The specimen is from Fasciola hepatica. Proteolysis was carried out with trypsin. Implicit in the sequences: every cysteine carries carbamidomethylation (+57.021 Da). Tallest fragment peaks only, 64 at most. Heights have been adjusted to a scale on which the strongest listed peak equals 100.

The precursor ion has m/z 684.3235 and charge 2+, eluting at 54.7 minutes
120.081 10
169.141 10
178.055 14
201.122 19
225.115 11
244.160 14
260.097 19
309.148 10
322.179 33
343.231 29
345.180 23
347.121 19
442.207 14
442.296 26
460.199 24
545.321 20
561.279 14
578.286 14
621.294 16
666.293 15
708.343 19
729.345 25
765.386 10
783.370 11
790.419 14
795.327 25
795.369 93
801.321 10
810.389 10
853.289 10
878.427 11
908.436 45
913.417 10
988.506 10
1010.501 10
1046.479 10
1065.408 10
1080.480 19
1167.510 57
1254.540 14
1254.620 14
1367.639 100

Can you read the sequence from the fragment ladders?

Precursor m/z = 684.3235, charge = 2+, neutral mass = 1366.632 Da.

y series, C-terminal end first, starting from the mass of water plus a proton (19.018):
y2 322.179: +303.161 = a gap consistent with F + R
y ion 621.294: +299.115 = a stretch of undetermined residues
y ion 708.343: +87.049 = S
y ion 795.369: +87.026 = S
y ion 908.436: +113.067 = L/I
y ion 1080.480: +172.044 = a gap consistent with D + G
y ion 1167.510: +87.030 = S
y ion 1254.540: +87.030 = S
MH+ minus the last y ion: 113.10 = L/I

b series | from N-terminus | start H+ (1.007):
b2 201.122: +200.115 = a gap consistent with L/I + S, or T + V
b4 345.180: +144.058 = a gap consistent with G + S
b5 460.199: +115.019 = D

Between the cleavages of b 345.180 and y 1080.480, by the precursor mass: 57.01 = G

These steps get as far as LSSGDLSS<gap 299.115><gap 303.161>, leaving the gaps open. Leu and Ile weigh the same, so both are written L.

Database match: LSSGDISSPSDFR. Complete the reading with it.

Gap 299.115 -> PSD (299.112)
Gap 303.161 -> FR (303.170)
Peptide mass: 1366.636 Da (calculated).

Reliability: 0.99
Fragment assignments: 322.179 = y2 | 621.294 = y5 | 708.343 = y6 | 795.369 = y7 | 908.436 = y8 | 1080.480 = y10 | 1167.510 = y11 | 1254.540 = y12 | 201.122 = b2 | 345.180 = b4 | 460.199 = b5 | 1046.479 = b11 | 729.345 = b8-H2O | 913.417 = b10-H2O | 1367.639 = p | 120.081 = immonium F